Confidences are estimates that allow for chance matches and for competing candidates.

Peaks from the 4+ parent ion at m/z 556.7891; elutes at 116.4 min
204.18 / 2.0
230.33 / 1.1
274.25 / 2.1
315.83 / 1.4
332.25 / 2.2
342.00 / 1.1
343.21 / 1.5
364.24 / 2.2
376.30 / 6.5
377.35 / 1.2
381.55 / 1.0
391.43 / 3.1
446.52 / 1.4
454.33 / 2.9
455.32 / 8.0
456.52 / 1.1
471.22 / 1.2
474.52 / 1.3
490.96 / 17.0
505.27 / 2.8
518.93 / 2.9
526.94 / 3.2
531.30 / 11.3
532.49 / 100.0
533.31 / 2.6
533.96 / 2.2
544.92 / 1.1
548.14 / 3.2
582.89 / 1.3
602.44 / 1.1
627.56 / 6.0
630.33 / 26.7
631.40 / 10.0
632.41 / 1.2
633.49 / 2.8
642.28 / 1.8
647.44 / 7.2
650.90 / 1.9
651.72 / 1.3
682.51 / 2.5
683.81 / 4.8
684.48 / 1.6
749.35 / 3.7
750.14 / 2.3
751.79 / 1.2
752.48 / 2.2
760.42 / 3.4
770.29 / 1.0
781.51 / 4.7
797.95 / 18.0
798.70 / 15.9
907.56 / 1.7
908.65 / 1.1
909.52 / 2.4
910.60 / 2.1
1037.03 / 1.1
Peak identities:
mz,ion
274.25,y2 +VR
683.81,y10(2+)
749.35,y11(2+) +M
797.95,y12(2+) +P
532.49,y12(3+)
531.30,b3 +(+229.16)-FPG
630.33,b4 +V
631.40,b4 iso1
Match: (+229.16)-FPGVPMLWNHHEFEVR
Match confidence: high
Mods: a TMT 6/10/11-plex tag on the N-terminus
Formula: C102[13C]4H151N26[15N]O24S
Precursor mass error: +1.0 ppm
Bond coverage: 5 of 15
Organism: Paratrimastix pyriformis
Precursor neutral mass: 2223.127 Da
Residues the ladder does not order: F1-G3, L7-E14, V15-R16

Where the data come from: Sample: Paratrimastix pyriformis. The sample: material: cells; tmt channels: differential centrifugation subcellular fractions (LOPIT). The proteins had been digested by trypsin. Tandem mass spectra were obtained on Orbitrap Fusion by means of CID fragmentation. Fragment masses are of low resolution, good to about 0.5 m/z.